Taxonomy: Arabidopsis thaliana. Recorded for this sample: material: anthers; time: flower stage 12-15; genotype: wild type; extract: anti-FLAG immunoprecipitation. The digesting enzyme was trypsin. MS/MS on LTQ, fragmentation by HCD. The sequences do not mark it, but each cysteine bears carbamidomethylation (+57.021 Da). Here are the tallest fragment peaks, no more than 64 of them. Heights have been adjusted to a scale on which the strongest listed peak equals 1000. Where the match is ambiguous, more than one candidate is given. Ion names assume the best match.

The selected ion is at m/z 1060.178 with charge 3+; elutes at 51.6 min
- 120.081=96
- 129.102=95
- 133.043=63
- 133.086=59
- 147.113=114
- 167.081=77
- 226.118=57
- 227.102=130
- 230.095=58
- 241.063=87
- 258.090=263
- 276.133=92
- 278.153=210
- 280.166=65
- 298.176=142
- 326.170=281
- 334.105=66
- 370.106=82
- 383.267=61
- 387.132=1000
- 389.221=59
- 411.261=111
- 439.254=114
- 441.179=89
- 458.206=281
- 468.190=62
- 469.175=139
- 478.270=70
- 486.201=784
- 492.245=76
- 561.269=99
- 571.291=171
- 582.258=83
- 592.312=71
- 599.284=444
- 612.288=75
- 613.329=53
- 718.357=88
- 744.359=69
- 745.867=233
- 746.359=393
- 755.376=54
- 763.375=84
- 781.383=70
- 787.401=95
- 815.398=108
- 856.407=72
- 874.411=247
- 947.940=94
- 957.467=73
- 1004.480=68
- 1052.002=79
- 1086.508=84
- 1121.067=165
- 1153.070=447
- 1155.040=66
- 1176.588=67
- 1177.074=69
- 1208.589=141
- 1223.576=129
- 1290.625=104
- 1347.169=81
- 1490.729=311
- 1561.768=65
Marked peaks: imm(F) (120.081) | y1-H2O (129.102) | a1 (133.043) | y1 (147.113) | int. QP (226.118) | int. PE (227.102) | a2 (230.095) | b2 (258.090) | int. FQ (276.133) | y2 (278.153) | int. PSL-H2O (280.166) | int. PSL (298.176) | int. PEV (326.170) | int. GM[+15.9949]E (334.105) | b3 (387.132) | int. PSLI (411.261) | int. PEVL (439.254) | a4 (458.206) | b4-H2O (468.190) | y4 (478.270) | b4 (486.201) | a5 (571.291) | y5 (592.312) | b5 (599.284) | y10^2+ (612.288) | a6 (718.357) | y13^2+ (745.867) | b6 (746.359) | y6 (755.376) | y14^2+ (781.383) | b7 (874.411) | y17^2+ (947.940) | y8 (957.467) | y18^2+ (1004.480) | y19-H2O^2+ (1052.002) | y9 (1086.508) | y21-CH4SO^2+ (1121.067) | y21^2+ (1153.070) | y22-NH3^2+ (1208.589) | y10 (1223.576) | y23^2+ (1290.625) | y24^2+ (1347.169) | y13 (1490.729) | y14 (1561.768)
Best candidate: CPEVLFQPSLIGM[+15.9949]EAPGIHETTYNSIMK
Certainty: 99%
Next best: none found
Mods: oxidation on M13
Chemical formula: C140H220N34O44S3
Calculated mass: 3177.5185 Da
Bonds covered: 18 of 27
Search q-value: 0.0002
From protein: Actin-7 (ACT7, P53492)
Location: 259-286